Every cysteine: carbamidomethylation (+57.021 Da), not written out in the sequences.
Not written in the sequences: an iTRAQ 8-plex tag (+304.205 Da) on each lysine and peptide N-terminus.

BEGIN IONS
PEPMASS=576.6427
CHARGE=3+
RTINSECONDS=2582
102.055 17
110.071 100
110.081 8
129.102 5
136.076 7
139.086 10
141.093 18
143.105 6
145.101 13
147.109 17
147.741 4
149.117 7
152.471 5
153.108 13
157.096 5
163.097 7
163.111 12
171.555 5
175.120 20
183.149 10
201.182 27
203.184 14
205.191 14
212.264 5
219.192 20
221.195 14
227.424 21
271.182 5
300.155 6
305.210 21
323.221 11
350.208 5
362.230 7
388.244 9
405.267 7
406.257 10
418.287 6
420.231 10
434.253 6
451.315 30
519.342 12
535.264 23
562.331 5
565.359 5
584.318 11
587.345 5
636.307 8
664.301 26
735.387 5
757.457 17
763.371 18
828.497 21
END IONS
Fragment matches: y1 (175.120); y5 (587.345); y7 (757.457); y8 (828.497); b1 (420.231); b2 (535.264); b3 (664.301); b4 (763.371); y2-NH3 (271.182); a3 (636.307); int(LGE) (300.155); imm(E) (102.055); imm(H) (110.071); tag ion (305.210)
Possible sequences:
  DDEVHAGLGELLR | near certain, 99%
Modifications: only the fixed ones
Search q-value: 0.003
Neutral mass: 1726.906 Da

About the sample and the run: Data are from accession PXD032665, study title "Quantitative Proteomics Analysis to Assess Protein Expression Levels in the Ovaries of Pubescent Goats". The biological material was derived from Capra hircus. Experimental condition: strain: Anhui white goat; material: ovary; itraq mix: prepubertal and pubertal ovaries. Proteolytic enzyme: trypsin. Recorded on Q Exactive HF.